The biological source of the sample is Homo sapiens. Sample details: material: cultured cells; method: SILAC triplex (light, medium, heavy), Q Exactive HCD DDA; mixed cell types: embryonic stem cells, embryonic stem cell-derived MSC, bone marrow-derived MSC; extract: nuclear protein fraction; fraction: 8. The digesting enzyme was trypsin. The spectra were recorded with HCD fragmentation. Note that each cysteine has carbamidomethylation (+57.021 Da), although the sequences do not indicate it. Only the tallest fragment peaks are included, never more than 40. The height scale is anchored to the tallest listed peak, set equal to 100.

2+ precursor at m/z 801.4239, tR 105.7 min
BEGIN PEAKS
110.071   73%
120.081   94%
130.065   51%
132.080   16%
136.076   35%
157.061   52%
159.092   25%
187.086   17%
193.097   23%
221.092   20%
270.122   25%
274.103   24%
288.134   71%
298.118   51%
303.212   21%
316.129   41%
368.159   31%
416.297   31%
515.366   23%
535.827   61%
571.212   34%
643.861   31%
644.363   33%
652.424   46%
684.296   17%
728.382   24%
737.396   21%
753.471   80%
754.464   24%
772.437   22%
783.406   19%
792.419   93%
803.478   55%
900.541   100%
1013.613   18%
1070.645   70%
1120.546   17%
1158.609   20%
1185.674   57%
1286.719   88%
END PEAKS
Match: EWTDGLFTHVLRK
Assignment confidence: 99%
PTMs: none
Molecular formula: C74H112N20O20
Monoisotopic mass: 1600.8362 Da
Share of listed intensity explained: 70%
From protein: Cytoplasmic dynein 1 heavy chain 1 (DYNC1H1, Q14204)
Residues: 2274-2286
Fragment annotation:
* 900.54 = y7+
* 120.08 = imm F
* 792.42 = p-H2O++
* 1286.72 = y11+
* 753.47 = y6+
* 110.07 = imm H
* 288.13 = a2+
* 1070.65 = y9+
* 535.83 = y9++
* 1185.67 = y10+
* 298.12 = b2-H2O+
* 652.42 = y5+
* 316.13 = b2+
* 571.21 = b5-H2O+
* 644.36 = y11++ isotope
* 416.30 = y3+
* 643.86 = y11++
* 159.09 = imm W
* 274.10 = int. TDG
* 515.37 = y4+
* 303.21 = y2+
* 684.30 = b6-H2O+